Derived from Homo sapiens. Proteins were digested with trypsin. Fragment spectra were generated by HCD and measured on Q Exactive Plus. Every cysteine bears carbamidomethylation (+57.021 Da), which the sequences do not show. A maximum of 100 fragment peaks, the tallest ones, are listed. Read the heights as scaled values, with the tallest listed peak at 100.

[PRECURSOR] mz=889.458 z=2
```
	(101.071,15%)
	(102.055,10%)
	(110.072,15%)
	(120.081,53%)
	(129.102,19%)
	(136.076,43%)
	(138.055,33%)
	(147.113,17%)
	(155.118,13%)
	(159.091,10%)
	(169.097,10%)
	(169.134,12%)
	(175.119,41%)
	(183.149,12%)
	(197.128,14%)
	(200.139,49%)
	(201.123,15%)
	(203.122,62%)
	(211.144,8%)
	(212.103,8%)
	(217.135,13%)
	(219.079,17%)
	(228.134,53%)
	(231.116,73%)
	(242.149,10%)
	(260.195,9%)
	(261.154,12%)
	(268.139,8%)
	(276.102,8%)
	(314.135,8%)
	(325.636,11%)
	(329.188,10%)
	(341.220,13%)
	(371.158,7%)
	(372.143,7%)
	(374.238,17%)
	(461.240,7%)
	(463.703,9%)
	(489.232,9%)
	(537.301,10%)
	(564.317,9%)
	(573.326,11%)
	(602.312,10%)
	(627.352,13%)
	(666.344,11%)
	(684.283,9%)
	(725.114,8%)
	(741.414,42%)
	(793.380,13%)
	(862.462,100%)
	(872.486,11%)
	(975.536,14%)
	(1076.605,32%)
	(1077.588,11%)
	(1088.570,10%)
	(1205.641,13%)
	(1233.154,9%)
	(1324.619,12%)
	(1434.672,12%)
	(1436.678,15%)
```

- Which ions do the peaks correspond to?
  147.113 is y1 | 261.154 is y3 | 374.238 is y4 | 537.301 is y5 | 666.344 is y6 | 862.462 is y8 | 975.536 is y9 | 1076.605 is y10 | 1205.641 is y11 | 231.116 is b2 | 129.102 is y1-H2O | 203.122 is a2 | 228.134 is LGG internal | 489.232 is PVEY internal | 602.312 is PVEYL internal | 102.055 is immonium E | 136.076 is immonium Y

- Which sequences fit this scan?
  VMIDNETLPVEYLGGK, 99%